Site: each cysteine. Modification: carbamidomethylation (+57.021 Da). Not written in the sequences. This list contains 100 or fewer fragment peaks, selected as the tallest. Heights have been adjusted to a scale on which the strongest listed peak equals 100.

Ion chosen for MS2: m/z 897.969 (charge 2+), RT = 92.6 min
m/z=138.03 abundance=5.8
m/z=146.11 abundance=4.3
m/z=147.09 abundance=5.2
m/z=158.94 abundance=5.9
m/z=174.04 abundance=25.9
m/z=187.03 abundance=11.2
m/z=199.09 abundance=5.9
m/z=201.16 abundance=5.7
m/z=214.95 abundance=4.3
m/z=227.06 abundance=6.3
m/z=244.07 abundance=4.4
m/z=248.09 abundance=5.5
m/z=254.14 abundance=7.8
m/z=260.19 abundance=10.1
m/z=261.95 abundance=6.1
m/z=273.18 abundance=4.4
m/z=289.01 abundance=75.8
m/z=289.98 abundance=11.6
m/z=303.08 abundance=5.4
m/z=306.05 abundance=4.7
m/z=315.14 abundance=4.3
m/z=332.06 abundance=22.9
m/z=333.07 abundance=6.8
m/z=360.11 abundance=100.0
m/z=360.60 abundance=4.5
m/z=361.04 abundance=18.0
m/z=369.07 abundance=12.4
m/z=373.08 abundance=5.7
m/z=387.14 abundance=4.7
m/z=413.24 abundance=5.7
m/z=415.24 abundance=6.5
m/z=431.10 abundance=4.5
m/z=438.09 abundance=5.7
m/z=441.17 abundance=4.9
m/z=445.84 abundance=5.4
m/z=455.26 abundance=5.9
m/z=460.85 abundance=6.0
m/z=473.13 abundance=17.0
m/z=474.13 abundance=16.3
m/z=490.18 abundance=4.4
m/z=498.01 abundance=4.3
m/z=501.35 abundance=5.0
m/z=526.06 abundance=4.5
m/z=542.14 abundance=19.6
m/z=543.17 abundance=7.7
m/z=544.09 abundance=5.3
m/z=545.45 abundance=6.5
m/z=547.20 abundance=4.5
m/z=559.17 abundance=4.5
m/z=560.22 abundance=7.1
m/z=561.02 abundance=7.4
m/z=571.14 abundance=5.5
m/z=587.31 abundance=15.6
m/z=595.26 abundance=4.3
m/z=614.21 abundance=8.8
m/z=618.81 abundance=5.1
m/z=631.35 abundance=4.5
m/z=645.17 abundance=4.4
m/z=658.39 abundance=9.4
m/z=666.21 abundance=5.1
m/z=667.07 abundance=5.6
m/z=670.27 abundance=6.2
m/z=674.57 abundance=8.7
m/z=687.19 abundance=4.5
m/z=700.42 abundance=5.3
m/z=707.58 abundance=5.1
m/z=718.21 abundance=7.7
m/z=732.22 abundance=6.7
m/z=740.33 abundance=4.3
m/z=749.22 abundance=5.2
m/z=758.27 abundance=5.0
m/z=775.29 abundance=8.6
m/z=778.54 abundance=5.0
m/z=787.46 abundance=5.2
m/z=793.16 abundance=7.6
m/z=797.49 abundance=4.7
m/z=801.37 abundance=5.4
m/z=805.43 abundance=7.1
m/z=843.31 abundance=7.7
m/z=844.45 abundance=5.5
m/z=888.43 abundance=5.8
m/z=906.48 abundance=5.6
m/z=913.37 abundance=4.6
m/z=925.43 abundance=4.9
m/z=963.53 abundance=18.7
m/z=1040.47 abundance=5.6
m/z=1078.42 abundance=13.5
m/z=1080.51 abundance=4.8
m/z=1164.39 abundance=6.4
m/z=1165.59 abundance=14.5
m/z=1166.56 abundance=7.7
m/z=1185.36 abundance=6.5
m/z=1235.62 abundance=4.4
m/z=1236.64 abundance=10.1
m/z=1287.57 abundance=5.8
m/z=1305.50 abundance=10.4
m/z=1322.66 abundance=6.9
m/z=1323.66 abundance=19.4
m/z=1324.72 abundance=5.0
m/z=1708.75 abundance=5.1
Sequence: (ac)-MDALSASNGTFALTLLK [secure]
Elemental formula: C79H131N19O26S
Share of listed intensity explained: 44%
Observed mass: 1793.923 Da
Stretches of unproven order: L13-T14
Labelled peaks: 146.11 [a1], 147.09 [y1], 174.04 [b1], 260.19 [y2], 289.01 [b2], 332.06 [a3], 360.11 [b3], 373.08 [y3], 455.26 [b4-18], 473.13 [b4], 542.14 [b5-18], 560.22 [b5], 587.31 [y5], 614.21 [b6-17], 631.35 [b6], 658.39 [y6], 718.21 [b7], 787.46 [y7-18], 805.43 [y7], 888.43 [y8-18], 906.48 [y8], 963.53 [y9], 1235.62 [y12], 1322.66 [y13]

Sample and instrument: Enzymatic digestion was performed using trypsin. Dissociation method: HCD. Low-resolution MS/MS; allow 0.5 m/z on fragment masses.